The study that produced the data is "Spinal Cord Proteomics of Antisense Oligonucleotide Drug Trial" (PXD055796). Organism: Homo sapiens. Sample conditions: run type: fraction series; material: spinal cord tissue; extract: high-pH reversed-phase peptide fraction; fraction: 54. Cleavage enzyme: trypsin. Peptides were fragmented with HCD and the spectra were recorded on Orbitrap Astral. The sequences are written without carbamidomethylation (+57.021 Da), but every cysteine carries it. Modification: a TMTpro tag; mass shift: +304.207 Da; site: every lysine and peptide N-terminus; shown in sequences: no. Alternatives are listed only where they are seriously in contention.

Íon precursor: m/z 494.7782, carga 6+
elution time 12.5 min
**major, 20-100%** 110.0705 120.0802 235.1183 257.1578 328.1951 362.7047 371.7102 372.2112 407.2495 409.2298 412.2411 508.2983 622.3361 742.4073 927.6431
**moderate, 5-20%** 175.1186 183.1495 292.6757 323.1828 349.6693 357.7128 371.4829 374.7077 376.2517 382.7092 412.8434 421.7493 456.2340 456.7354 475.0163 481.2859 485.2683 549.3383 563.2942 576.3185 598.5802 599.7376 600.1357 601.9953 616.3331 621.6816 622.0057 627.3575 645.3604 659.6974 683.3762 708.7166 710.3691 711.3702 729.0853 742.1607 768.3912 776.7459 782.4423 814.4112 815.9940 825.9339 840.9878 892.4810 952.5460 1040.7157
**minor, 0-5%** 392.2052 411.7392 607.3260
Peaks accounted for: y1 (175.1186) | y3 (409.2298) | y4 (508.2983) | y5 (645.3604) | y5²⁺ (323.1828) | y8 (952.5460) | y13²⁺ (768.3912) | y16³⁺ (621.6816) | b1 (376.2517) | b2²⁺ (257.1578) | b3²⁺ (292.6757) | b4²⁺ (328.1951) | b5 (742.4073) | b5²⁺ (371.7102) | y3-NH3 (392.2052) | b5-H2O²⁺ (362.7047) | b6-H2O²⁺ (412.2411) | internal PH (235.1183) | imm(H) (110.0705) | imm(F) (120.0802)
Top hit: AHAASVFLTLLHFDSPPIPHVPHR, confident
Modified residues: only the fixed ones
Formula: C133[13C]7H212N36[15N]2O33
Precursor error: +0.0 ppm
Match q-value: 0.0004
Protein: Tubulin-specific chaperone D (TBCD, Q9BTW9)
Protein's organism: Homo sapiens
Observed mass: 2962.626 Da